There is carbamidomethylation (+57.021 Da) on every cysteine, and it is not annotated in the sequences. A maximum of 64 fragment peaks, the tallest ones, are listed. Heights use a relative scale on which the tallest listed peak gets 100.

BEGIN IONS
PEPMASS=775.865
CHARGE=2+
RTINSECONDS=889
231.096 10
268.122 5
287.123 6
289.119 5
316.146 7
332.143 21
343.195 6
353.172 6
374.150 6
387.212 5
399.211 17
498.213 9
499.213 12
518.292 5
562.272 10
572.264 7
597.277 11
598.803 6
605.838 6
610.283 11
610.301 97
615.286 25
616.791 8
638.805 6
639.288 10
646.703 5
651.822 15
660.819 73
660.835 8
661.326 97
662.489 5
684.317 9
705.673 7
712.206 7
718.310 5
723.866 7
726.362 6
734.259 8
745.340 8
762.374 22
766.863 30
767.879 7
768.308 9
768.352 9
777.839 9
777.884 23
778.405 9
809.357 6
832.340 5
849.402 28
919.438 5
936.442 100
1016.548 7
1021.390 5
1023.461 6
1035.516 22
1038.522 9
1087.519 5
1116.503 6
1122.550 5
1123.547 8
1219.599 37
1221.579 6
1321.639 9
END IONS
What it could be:
1) TETPSVSSSLYSHR, probability 99%
Calculated mass: 1549.7372 Da
Explained intensity: 50%
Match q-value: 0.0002
Residues whose order the peaks leave open: T1-E2, S9-L10, S12-R14
Peak assignments:
mz,ion
936.442,y8
610.301,y11 2+
1219.599,y11
766.863,precursor-H2O 2+
849.402,y7
615.286,b6
762.374,y6
1035.516,y9
332.143,b3
399.211,y3
651.822,y12-H2O 2+
597.277,b6-H2O
231.096,b2
562.272,y4
684.317,b7-H2O
498.213,b5-H2O
660.835,y12 2+
919.438,y8-NH3
1122.550,y10

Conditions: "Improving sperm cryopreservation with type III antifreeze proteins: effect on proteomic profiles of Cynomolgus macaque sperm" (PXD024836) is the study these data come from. Conditions of this sample: organism: Macaca fascicularis; material: sperm. The enzyme used for digestion was trypsin. Mass spectrometer used: timsTOF Pro.